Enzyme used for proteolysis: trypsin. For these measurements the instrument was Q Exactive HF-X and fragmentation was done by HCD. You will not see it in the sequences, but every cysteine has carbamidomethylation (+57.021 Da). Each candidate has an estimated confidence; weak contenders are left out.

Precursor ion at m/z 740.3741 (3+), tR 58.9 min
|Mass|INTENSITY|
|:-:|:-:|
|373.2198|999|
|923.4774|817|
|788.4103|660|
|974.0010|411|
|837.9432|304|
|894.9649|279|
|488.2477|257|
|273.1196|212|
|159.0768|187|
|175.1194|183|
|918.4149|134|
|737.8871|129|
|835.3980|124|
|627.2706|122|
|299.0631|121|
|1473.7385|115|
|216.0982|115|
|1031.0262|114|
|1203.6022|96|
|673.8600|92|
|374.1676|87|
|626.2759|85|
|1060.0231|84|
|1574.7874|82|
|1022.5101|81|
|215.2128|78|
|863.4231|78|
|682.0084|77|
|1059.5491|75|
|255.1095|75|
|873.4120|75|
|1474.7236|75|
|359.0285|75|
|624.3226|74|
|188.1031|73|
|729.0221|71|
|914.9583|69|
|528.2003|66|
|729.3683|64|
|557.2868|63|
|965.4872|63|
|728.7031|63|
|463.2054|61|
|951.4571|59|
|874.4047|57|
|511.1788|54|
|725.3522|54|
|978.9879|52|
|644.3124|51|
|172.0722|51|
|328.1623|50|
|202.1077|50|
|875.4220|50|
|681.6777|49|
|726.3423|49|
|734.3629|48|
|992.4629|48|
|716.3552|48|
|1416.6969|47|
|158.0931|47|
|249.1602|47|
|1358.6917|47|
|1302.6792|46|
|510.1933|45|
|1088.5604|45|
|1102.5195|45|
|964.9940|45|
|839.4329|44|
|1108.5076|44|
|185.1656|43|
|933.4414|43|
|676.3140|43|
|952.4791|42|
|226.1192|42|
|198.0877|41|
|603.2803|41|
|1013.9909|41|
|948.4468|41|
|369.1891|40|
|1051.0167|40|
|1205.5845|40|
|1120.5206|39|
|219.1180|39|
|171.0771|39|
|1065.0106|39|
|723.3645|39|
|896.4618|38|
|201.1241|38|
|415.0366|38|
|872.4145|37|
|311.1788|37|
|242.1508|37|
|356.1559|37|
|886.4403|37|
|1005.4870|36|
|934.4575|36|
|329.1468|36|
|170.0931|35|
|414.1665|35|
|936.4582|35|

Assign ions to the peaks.
y1 = 175.1194 | y3 = 373.2198 | y4 = 488.2477 | y5 = 603.2803 | y6 = 716.3552 | y7 = 863.4231 | y8 = 992.4629 | y10^2 = 624.3226 | y11^2 = 673.8600 | y12^2 = 737.8871 | y13^2 = 788.4103 | y14^2 = 837.9432 | y15^2 = 894.9649 | y16^2 = 923.4774 | y17^2 = 974.0010 | y18^2 = 1031.0262 | b2 = 159.0768 | b3 = 273.1196 | b4 = 374.1676 | b9 = 873.4120 | y1-17 = 158.0931 | y12-17^2 = 729.3683 | y17-18^2 = 964.9940 | y17-17^2 = 965.4872 | y18-17^2 = 1022.5101 | y19-17^2 = 1051.0167 | b3-18 = 255.1095 | b4-18 = 356.1559 | b5-17 = 414.1665 | b6-17 = 528.2003 | b7-17 = 627.2706 | b19-18^2 = 1013.9909 | precursor-18^3 = 734.3629 | internal GN = 172.0722 | internal NT-28 = 188.1031 | internal NT-18 = 198.0877 | internal VT = 201.1241 | internal NT = 216.0982

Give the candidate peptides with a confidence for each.
  TGNTGNVTQVRVEFLDDPTR | firm

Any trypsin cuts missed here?
1: after R11.

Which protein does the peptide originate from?
40S ribosomal protein S28 (Esi_0216_0041, D7FRM9), residues 18 to 37.